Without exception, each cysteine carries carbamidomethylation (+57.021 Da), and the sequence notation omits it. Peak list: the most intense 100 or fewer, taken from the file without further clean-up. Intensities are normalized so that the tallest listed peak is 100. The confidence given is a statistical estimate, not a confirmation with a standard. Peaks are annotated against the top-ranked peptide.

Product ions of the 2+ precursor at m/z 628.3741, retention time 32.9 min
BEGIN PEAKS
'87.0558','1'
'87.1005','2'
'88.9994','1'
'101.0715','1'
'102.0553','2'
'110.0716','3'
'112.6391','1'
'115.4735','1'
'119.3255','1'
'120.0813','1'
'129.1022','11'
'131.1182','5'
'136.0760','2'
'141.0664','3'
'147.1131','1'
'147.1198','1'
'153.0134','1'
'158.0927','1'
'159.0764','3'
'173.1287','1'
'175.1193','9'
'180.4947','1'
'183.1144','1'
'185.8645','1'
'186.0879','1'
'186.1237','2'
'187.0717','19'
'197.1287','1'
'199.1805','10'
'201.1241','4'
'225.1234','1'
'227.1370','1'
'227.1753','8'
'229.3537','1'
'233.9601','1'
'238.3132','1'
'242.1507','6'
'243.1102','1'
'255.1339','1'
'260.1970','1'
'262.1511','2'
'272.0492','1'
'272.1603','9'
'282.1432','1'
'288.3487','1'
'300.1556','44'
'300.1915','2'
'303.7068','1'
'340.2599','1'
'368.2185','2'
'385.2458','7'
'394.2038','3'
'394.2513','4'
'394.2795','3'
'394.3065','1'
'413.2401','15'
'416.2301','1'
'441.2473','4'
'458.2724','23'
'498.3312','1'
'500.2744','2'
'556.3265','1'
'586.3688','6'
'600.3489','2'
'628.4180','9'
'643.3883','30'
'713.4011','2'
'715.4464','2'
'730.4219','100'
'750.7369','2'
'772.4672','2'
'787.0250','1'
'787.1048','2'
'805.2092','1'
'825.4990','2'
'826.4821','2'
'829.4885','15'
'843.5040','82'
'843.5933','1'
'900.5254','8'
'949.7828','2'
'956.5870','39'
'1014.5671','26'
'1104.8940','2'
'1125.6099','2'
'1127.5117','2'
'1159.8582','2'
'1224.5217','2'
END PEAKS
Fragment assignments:
mz,ion
175.1193,y1
262.1511,y2
458.2724,y4
586.3688,y5
643.3883,y6
730.4219,y7
843.5040,y8
956.5870,y9
187.0717,b2
300.1556,b3
413.2401,b4
158.0927,y1-17
441.2473,y4-17
713.4011,y7-17
825.4990,y8-18
826.4821,y8-17
282.1432,b3-18
159.0764,a2
272.1603,a3
385.2458,a4
173.1287,int LS-28
183.1144,int LS-18
186.1237,int GK
197.1287,int PV
199.1805,int IL-28
201.1241,int LS
227.1753,int IL
340.2599,int ILL
102.0553,imm(E)
Peptide call: GEILLSGKPVSR
Reliability: 0.99
Elemental formula: C55H98N16O17; Theoretical neutral mass: 1254.7296 Da; Mass error: +3.2 ppm; Species: Schistosoma mansoni; Precursor neutral mass: 1254.734 Da; Order taken from the database: G1-E2, P9-V10
Probably mixed in: IQNAGGSVIIQR, charge 2, m/z 628.36; its peaks: b2 242.1507, y5 628.4180, y6 715.4464, y7 772.4672, y8 829.4885, y9 900.5254, y10 1014.5671

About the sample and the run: Material from Schistosoma mansoni was analysed. Experimental condition: material: esophageal fragment; time: adult, 45 days after mouse infection. Proteolysis: trypsin.